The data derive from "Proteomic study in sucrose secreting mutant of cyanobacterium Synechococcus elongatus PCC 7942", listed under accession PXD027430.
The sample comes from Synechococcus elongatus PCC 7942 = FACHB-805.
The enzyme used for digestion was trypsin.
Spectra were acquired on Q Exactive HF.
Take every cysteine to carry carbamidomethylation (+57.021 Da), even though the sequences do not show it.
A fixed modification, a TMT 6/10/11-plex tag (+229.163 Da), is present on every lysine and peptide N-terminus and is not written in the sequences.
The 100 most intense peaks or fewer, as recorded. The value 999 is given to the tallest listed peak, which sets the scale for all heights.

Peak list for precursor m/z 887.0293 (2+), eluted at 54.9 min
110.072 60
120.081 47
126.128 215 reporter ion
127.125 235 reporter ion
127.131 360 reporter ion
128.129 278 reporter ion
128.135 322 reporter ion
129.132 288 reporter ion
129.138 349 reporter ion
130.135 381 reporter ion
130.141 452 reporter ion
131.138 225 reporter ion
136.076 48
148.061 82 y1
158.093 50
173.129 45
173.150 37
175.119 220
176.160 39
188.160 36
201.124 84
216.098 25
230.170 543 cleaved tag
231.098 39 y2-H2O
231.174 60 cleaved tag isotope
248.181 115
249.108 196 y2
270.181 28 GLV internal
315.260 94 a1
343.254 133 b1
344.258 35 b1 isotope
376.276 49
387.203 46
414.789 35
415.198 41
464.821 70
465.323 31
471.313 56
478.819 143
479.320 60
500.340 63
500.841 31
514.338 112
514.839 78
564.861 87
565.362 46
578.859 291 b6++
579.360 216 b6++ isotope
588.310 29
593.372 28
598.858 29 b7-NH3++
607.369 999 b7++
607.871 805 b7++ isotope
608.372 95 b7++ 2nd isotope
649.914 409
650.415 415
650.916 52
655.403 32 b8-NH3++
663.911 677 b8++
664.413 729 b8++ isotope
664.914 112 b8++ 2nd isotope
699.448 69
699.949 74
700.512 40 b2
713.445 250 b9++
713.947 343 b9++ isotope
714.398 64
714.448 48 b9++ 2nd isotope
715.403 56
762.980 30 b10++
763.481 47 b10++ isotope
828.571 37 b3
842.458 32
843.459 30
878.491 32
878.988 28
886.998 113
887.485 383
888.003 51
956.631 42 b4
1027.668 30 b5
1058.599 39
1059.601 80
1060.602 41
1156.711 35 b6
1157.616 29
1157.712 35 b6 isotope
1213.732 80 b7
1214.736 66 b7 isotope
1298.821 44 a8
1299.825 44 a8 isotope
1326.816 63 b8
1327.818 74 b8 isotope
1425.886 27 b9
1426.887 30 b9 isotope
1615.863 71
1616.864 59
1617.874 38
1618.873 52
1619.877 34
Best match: LKQQAEGLVVTE
Confidence in the match: 0.99
PTMs: only the fixed ones
Formula: C73[13C]8H139N17[15N]2O24
Monoisotopic mass: 1772.0449 Da
Mass error: -0.5 ppm
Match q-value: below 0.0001
Taxon: Synechococcus sp.
Precursor neutral mass: 1772.044 Da
Residues the ladder does not order: none